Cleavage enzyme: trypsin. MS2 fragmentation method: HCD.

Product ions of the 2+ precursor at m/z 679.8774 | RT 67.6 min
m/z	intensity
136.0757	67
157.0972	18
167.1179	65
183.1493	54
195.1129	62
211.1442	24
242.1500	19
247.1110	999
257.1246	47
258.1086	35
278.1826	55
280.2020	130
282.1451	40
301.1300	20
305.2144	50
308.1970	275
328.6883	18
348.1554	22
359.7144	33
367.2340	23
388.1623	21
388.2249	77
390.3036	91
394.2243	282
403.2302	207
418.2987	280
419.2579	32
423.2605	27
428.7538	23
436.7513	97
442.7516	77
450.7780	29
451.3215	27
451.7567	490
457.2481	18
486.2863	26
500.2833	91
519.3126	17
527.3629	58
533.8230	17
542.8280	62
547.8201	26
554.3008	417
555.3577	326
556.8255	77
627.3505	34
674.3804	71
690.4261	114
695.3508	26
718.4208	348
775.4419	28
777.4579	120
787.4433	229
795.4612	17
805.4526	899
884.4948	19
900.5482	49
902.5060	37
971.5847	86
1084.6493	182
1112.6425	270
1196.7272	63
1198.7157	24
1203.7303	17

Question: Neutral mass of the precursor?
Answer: Using (m/z − 1.00728) × 2, the mass is 1357.740 Da.

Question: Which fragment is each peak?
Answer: y2 247.11, b4 805.45, b5^2 451.76, y5 554.30, b3 718.42, b2 555.36, b4-H2O^2 394.22, b1 418.30, PPL internal 308.20, b7 1112.64, b4-H2O 787.44, b4^2 403.23, a7 1084.65, a4 777.46, a3 690.43, a1 390.30, b6^2 500.28, b7^2 556.83, b5-H2O^2 442.75, immonium Y 136.08, PP-CO internal 167.12, PP internal 195.11, a2 527.36, PL-CO internal 183.15, cleaved tag 305.21, SPP internal 282.15, b5 902.51, b7-H2O^2 547.82, PL internal 211.14, YSP internal 348.16, HYS internal 388.16, HY internal 301.13, b5-H2O 884.49, y4 457.25

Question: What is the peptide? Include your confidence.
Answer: [TMTpro]-IHYSPPLPM, 0.99

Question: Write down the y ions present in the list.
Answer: y2, y4 and y5.

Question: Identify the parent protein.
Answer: Amine oxidase [flavin-containing] B (Maob, Q8BW75), residues 272 to 280.